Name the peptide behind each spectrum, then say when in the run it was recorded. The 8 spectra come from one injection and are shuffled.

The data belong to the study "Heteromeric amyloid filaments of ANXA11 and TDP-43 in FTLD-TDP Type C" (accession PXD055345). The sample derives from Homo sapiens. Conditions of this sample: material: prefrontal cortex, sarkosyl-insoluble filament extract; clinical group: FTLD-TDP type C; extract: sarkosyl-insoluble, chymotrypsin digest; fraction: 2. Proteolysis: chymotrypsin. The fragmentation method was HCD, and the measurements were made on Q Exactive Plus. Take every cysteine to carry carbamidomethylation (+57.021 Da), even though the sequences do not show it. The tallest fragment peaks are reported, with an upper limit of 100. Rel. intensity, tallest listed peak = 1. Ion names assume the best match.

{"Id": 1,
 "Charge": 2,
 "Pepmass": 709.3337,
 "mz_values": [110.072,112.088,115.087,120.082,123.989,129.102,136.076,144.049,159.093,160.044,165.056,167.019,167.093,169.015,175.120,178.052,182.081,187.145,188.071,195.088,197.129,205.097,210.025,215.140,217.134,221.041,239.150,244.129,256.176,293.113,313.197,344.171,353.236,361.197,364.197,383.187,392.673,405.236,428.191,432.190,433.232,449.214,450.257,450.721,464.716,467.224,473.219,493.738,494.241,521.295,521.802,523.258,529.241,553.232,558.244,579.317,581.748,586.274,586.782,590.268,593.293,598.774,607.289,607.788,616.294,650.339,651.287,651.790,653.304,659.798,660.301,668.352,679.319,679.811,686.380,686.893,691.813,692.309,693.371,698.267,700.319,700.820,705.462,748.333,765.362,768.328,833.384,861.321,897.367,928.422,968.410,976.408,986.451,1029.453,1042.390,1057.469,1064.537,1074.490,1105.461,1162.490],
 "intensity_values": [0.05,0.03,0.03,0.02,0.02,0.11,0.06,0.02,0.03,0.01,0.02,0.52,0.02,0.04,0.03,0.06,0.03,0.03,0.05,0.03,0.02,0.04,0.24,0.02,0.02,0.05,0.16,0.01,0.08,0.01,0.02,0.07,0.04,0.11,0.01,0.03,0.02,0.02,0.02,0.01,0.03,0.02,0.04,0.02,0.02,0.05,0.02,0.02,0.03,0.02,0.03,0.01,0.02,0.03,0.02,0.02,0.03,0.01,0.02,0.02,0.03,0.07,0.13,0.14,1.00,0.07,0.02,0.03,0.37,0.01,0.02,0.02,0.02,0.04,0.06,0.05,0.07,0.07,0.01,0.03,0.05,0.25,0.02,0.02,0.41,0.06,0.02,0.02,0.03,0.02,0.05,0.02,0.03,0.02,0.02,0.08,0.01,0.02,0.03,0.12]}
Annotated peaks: y(1) = 205.097; y(2) = 361.197; y(4) = 653.304; y(5) = 768.328; y(6) = 897.367; y(7) = 968.410; y(8) = 1105.461; y(8)²⁺ = 553.232; y(9) = 1162.490; y(9)²⁺ = 581.748; y(10)²⁺ = 659.798; b(2) = 256.176; b(3) = 313.197; b(4) = 450.257; b(5) = 521.295; b(6) = 650.339; b(7) = 765.362; b(7)²⁺ = 383.187; b(8) = 928.422; b(8)²⁺ = 464.716; b(9) = 1057.469; b(9)²⁺ = 529.241; b(10)²⁺ = 607.289; y(2)-NH3 = 344.171; y(3)-NH3 = 473.219; y(10)-NH3²⁺ = 651.287; b(2)-NH3 = 239.150; b(4)-NH3 = 433.232; b(7)-NH3 = 748.333; b(10)-NH3²⁺ = 598.774; parent-NH3²⁺ = 700.820; int(GH-CO) = 167.093; int(GH) = 195.088; int(YE) = 293.113; int(YER) = 449.214; H immonium = 110.072; R-NH3 immonium = 112.088; Y immonium = 136.076; W immonium = 159.093; b(10)²⁺ 13C = 607.788; y(10)-NH3²⁺ 13C = 651.790; y(10)²⁺ 13C = 660.301
Candidate sequences:
* VRGHAEDYERW	confident
RT: 31.0 min

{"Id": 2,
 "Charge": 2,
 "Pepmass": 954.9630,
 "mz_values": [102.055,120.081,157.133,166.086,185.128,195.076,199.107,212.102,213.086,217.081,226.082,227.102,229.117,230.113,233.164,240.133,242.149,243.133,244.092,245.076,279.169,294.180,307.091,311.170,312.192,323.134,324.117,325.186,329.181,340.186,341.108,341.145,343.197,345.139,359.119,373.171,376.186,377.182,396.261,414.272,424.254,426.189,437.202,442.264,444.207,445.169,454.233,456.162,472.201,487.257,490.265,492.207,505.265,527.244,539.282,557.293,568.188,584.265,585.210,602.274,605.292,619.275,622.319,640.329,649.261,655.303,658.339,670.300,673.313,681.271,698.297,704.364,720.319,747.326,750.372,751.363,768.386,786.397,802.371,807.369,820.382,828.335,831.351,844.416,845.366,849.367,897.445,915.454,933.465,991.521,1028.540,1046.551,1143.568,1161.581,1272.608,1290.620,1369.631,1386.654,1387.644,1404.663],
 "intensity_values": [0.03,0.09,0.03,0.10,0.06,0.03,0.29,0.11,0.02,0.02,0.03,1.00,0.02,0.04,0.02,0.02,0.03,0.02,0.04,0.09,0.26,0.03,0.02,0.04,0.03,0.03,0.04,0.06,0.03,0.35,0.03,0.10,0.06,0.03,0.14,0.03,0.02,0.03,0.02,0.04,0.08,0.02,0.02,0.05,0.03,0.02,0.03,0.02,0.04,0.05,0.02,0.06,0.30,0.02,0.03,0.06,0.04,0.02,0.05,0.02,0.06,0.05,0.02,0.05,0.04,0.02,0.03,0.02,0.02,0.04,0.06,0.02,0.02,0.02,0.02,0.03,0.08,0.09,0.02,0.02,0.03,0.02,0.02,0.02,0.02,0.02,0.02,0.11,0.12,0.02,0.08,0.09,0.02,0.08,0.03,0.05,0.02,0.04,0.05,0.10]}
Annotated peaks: y(1) = 166.086; y(2) = 279.169; y(4) = 505.265; b(2) = 185.128; b(3) = 242.149; b(4) = 343.197; b(5) = 442.264; b(6) = 557.293; b(7) = 658.339; b(8) = 786.397; b(9) = 933.465; b(10) = 1046.551; b(11) = 1161.581; b(12) = 1290.620; b(13) = 1404.663; y(4)-H2O = 487.257; y(7)-H2O = 845.366; b(4)-H2O = 325.186; b(5)-H2O = 424.254; b(6)-H2O = 539.282; b(7)-H2O = 640.329; b(8)-H2O = 768.386; b(9)-H2O = 915.454; b(10)-H2O = 1028.540; b(11)-H2O = 1143.568; b(12)-H2O = 1272.608; b(13)-H2O = 1386.654; b(13)-NH3 = 1387.644; a(2) = 157.133; a(5) = 414.272; int(AGT-H2O) = 212.102; int(AGT) = 230.113; int(ENP-H2O) = 323.134; int(AGTV) = 329.181; int(PEL) = 340.186; int(DEN-H2O) = 341.108; int(ENP) = 341.145; int(DTQ) = 345.139; int(DEN) = 359.119; int(GTVD) = 373.171; int(FID) = 376.186; int(TQF) = 377.182; int(VDTQ) = 444.207; int(IDEN) = 472.201; int(TQFI) = 490.265; int(DTQF) = 492.207; E immonium = 102.055; F immonium = 120.081
Candidate sequences:
* LAGTVDTQFIDENPELF	confident
RT: 97.5 min

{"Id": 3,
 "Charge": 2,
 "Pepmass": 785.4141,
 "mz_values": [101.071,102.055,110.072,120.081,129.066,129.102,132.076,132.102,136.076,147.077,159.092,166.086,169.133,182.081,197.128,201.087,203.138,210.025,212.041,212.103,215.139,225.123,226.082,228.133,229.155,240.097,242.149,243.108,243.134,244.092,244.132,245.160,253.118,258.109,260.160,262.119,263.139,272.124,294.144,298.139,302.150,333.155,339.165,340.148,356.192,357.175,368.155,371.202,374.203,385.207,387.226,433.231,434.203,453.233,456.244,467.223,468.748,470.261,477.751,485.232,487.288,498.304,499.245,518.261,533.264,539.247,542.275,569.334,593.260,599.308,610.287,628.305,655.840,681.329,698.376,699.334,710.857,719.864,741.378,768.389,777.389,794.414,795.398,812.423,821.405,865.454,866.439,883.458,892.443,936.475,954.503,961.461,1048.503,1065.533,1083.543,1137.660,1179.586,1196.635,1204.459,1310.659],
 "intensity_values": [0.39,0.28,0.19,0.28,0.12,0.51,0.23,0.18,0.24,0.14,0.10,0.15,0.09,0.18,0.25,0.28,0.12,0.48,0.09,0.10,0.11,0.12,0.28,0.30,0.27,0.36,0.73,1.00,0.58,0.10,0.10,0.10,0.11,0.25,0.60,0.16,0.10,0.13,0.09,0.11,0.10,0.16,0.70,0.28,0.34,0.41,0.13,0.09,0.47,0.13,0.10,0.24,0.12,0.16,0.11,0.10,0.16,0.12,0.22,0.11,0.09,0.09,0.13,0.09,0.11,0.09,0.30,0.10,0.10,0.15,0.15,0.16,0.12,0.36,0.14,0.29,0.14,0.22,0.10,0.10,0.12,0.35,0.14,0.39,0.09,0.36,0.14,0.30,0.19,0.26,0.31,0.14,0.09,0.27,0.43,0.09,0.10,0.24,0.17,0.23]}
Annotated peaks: y(1) = 132.102; y(2) = 260.160; y(3) = 374.203; y(4) = 487.288; b(2) = 258.109; b(5) = 628.305; b(6) = 699.334; b(7) = 812.423; b(8) = 883.458; b(9) = 954.503; b(9)²⁺ = 477.751; b(10) = 1083.543; b(10)²⁺ = 542.275; b(11) = 1196.635; b(12) = 1310.659; b(12)²⁺ = 655.840; b(13)²⁺ = 719.864; y(2)-H2O = 242.149; y(2)-NH3 = 243.134; y(3)-H2O = 356.192; y(3)-NH3 = 357.175; y(4)-NH3 = 470.261; y(5)-NH3 = 599.308; y(7)-NH3 = 741.378; b(2)-H2O = 240.097; b(3)-H2O = 368.155; b(5)-H2O = 610.287; b(6)-H2O = 681.329; b(7)-H2O = 794.414; b(7)-NH3 = 795.398; b(8)-H2O = 865.454; b(8)-NH3 = 866.439; b(8)-H2O²⁺ = 433.231; b(9)-H2O = 936.475; b(9)-H2O²⁺ = 468.748; b(10)-H2O = 1065.533; b(10)-H2O²⁺ = 533.264; b(11)-NH3 = 1179.586; b(13)-H2O²⁺ = 710.857; a(1) = 102.055; int(AE) = 201.087; int(LN) = 228.133; int(QN) = 243.108; int(AAE) = 272.124; int(QNK) = 371.202; int(LAAE) = 385.207; int(ELNQ) = 485.232; Q immonium = 101.071
Candidate sequences:
* EQQNKALAAELNQL	confident
RT: 79.4 min

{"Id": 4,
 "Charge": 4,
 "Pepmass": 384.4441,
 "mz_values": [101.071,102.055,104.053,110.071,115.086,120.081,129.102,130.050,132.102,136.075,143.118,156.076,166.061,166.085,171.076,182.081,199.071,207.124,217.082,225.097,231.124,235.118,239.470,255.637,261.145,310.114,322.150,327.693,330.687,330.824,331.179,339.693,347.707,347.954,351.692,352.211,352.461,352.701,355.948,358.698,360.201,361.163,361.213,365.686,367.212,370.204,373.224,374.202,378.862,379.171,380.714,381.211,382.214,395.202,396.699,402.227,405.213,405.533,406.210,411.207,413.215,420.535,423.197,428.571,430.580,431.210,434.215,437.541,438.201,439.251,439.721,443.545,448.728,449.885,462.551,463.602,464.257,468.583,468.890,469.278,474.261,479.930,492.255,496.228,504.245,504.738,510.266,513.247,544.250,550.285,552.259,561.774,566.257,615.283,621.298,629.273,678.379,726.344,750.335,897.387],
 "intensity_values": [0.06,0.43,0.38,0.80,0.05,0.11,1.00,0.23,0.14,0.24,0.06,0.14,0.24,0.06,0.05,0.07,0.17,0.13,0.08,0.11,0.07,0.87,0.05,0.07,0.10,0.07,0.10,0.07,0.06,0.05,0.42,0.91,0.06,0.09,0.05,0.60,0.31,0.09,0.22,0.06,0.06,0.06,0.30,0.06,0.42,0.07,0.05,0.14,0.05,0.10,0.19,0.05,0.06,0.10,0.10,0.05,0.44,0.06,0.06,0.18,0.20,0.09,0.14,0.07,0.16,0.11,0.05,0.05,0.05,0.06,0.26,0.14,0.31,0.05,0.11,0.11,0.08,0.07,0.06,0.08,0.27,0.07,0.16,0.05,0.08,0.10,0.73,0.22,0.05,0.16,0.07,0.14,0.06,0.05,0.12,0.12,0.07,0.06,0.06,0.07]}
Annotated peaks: y(1) = 132.102; y(4) = 413.215; y(5) = 510.266; y(5)²⁺ = 255.637; y(7) = 726.344; b(6) = 678.379; b(6)²⁺ = 339.693; b(7)²⁺ = 405.213; b(8)²⁺ = 448.728; b(9)²⁺ = 513.247; b(10)²⁺ = 561.774; b(11)³⁺ = 420.535; y(4)-H2O = 395.202; y(5)-H2O = 492.255; y(6)-H2O = 621.298; b(6)-H2O²⁺ = 330.687; b(6)-NH3²⁺ = 331.179; b(7)-NH3²⁺ = 396.699; b(8)-H2O²⁺ = 439.721; b(9)-H2O²⁺ = 504.245; b(9)-NH3²⁺ = 504.738; int(PHS) = 322.150; int(PHSG) = 379.171; Q immonium = 101.071; E immonium = 102.055; M immonium = 104.053; H immonium = 110.071
Candidate sequences:
* KHRAGQMSEPHSGL	confident
RT: 15.1 min

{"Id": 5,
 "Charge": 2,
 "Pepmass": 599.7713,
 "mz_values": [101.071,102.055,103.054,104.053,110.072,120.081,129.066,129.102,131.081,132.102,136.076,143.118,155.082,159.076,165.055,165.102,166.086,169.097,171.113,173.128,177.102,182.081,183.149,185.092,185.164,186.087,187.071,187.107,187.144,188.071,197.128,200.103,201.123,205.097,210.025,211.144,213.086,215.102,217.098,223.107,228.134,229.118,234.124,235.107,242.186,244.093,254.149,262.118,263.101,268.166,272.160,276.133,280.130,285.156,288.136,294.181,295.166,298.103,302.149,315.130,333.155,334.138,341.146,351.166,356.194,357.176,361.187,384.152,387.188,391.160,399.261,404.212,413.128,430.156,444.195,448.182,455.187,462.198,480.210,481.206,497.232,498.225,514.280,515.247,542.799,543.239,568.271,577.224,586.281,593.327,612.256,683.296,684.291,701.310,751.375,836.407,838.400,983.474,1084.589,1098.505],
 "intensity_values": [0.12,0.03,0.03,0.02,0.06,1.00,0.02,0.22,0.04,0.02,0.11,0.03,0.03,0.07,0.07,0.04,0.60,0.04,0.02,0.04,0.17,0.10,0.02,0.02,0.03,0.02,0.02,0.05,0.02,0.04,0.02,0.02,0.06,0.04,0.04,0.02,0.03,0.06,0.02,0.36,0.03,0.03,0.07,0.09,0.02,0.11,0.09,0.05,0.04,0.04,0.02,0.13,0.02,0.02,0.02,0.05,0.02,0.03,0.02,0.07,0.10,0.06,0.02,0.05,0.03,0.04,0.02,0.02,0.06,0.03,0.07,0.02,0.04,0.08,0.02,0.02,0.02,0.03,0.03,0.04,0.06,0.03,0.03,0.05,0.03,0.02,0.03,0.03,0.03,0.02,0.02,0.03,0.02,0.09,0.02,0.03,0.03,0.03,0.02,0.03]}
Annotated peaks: y(1) = 166.086; y(2) = 223.107; y(3) = 351.166; y(6) = 684.291; b(2) = 159.076; b(3) = 272.160; b(4) = 387.188; b(5) = 515.247; b(6) = 586.281; b(7) = 701.310; y(2)-H2O = 205.097; y(3)-H2O = 333.155; y(3)-NH3 = 334.138; y(4)-NH3 = 481.206; b(3)-H2O = 254.149; b(5)-H2O = 497.232; b(6)-H2O = 568.271; b(7)-H2O = 683.296; a(2) = 131.081; int(SI-CO) = 173.128; int(QG) = 186.087; int(AD) = 187.071; int(QA) = 200.103; int(SI) = 201.123; int(ID) = 229.118; int(DF-CO) = 235.107; int(DQ) = 244.093; int(DF) = 263.101; int(FQ) = 276.133; int(DQA) = 315.130; int(IDQ) = 357.176; int(DFQ) = 391.160; int(DQAD) = 430.156; int(DFQG) = 448.182; int(QADF) = 462.198; Q immonium = 101.071; F immonium = 120.081
Candidate sequences:
* ASIDQADFQGF	confident
RT: 88.5 min

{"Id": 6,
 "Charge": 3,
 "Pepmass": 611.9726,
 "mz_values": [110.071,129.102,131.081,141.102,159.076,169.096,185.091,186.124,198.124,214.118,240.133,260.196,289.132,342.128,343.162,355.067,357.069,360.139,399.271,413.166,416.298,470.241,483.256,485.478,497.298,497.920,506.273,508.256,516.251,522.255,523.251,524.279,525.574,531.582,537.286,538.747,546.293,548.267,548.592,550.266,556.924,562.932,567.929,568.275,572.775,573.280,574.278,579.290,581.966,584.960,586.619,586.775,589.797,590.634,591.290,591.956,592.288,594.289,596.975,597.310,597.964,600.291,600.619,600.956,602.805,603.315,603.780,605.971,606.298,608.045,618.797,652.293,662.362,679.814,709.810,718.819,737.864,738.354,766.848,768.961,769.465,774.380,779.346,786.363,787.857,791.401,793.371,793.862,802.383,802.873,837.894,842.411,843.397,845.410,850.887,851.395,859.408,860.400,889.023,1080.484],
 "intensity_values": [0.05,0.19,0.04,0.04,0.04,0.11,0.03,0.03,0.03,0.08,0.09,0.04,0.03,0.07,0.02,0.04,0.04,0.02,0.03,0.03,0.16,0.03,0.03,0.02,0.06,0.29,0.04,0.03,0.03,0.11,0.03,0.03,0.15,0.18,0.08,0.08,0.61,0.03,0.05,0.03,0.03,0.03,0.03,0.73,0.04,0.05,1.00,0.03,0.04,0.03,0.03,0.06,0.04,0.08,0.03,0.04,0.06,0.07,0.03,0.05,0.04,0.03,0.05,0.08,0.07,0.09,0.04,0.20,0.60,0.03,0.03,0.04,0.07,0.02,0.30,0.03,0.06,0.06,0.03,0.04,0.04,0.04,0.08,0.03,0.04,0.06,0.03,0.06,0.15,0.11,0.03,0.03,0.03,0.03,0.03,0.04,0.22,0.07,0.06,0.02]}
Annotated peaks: y(2) = 260.196; y(3) = 416.298; y(5) = 662.362; y(6) = 791.401; y(8) = 1080.484; y(9)²⁺ = 618.797; y(11)³⁺ = 497.920; b(2) = 214.118; b(3) = 343.162; b(8)²⁺ = 522.255; b(9)²⁺ = 586.775; b(10)²⁺ = 652.293; b(11)²⁺ = 709.810; b(12)²⁺ = 787.857; y(3)-NH3 = 399.271; y(6)-NH3 = 774.380; y(11)-NH3²⁺ = 737.864; y(12)-NH3²⁺ = 802.383; y(13)-NH3²⁺ = 859.408; b(12)-NH3²⁺ = 779.346; b(13)-NH3²⁺ = 843.397; a(2) = 186.124; parent-H2O³⁺ = 605.971; parent-NH3³⁺ = 606.298
Candidate sequences:
* VNEVRRCEEMDRKL	confident
RT: 24.7 min

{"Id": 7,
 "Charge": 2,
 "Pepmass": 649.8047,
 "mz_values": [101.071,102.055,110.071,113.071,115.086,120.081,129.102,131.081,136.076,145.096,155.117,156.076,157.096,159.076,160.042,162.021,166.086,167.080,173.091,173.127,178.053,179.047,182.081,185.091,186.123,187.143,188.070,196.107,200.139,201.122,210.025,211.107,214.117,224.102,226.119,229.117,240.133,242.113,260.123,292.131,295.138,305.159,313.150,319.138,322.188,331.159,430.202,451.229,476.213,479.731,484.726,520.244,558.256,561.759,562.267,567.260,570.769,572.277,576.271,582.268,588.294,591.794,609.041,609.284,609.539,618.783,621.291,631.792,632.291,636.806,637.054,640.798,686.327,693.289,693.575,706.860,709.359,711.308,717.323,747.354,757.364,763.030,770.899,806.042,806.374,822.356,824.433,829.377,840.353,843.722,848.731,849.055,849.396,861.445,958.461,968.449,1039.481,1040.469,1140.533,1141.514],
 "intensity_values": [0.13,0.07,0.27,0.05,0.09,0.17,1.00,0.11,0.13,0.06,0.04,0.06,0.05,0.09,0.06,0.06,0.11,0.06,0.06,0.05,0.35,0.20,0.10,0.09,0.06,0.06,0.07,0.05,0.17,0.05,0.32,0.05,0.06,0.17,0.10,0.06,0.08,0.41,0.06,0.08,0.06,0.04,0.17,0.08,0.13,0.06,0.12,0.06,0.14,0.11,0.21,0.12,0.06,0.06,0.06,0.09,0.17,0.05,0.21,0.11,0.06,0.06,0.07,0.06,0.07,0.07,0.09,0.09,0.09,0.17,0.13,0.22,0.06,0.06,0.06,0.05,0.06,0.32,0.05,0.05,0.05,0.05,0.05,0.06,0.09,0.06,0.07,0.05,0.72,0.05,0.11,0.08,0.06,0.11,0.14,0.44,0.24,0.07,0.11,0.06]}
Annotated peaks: y(1) = 166.086; y(2) = 322.188; y(3) = 451.229; y(4) = 582.268; y(5) = 711.308; y(6) = 840.353; y(7) = 968.449; y(7)²⁺ = 484.726; y(8) = 1039.481; y(8)²⁺ = 520.244; y(9) = 1140.533; y(9)²⁺ = 570.769; y(10)²⁺ = 621.291; b(2) = 159.076; b(3) = 260.123; b(4) = 331.159; b(6) = 588.294; b(10)²⁺ = 567.260; y(2)-NH3 = 305.159; y(5)-H2O = 693.289; y(7)-NH3²⁺ = 476.213; y(9)-H2O²⁺ = 561.759; b(3)-H2O = 242.113; b(4)-H2O = 313.150; b(10)-H2O²⁺ = 558.256; a(2) = 131.081; parent-H2O²⁺ = 640.798; E immonium = 102.055; F immonium = 120.081
Candidate sequences:
* GTTAKEEMERF	confident
RT: 38.3 min

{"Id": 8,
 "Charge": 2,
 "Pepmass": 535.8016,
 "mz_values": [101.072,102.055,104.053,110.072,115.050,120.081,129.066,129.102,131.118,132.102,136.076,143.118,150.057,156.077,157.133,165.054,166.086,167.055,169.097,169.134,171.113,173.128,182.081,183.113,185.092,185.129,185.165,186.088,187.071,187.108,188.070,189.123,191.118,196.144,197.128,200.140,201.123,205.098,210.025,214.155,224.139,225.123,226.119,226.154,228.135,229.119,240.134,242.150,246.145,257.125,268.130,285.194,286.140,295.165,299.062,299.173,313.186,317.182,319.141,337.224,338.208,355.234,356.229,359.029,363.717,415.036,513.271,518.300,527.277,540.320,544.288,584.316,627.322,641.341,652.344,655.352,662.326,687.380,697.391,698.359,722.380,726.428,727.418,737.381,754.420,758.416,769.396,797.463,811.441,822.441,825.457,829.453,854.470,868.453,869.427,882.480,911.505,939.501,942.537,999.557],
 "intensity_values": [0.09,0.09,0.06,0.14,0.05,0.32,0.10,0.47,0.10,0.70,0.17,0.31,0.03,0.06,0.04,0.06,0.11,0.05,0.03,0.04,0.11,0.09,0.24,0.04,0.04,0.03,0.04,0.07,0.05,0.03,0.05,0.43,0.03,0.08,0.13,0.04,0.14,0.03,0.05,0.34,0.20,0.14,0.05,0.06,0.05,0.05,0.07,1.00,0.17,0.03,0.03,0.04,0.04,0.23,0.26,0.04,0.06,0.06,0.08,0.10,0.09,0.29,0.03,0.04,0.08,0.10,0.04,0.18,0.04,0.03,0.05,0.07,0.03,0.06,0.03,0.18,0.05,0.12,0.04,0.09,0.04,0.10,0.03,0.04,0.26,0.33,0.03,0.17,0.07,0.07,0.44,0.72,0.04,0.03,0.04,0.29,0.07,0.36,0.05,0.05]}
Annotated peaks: y(1) = 132.102; y(2) = 189.123; y(3) = 246.145; y(4) = 317.182; y(7) = 687.380; y(8) = 758.416; y(9) = 829.453; y(10) = 942.537; y(11) = 999.557; b(2) = 129.066; b(3) = 242.150; b(4) = 313.186; b(6) = 540.320; b(7) = 655.352; b(8) = 754.420; b(9) = 825.457; b(10) = 882.480; b(11) = 939.501; y(2)-H2O = 171.113; y(3)-H2O = 228.135; y(4)-H2O = 299.173; y(6)-H2O = 513.271; y(9)-H2O = 811.441; b(3)-H2O = 224.139; a(2) = 101.072; a(3) = 214.155; a(4) = 285.194; a(8) = 726.428; a(9) = 797.463; a(11) = 911.505; int(GG) = 115.050; int(IA-CO) = 157.133; int(IA) = 185.129; int(AGG) = 186.088; int(DVA) = 286.140
Candidate sequences:
* AGIAARDVAGGL	confident
RT: 55.9 min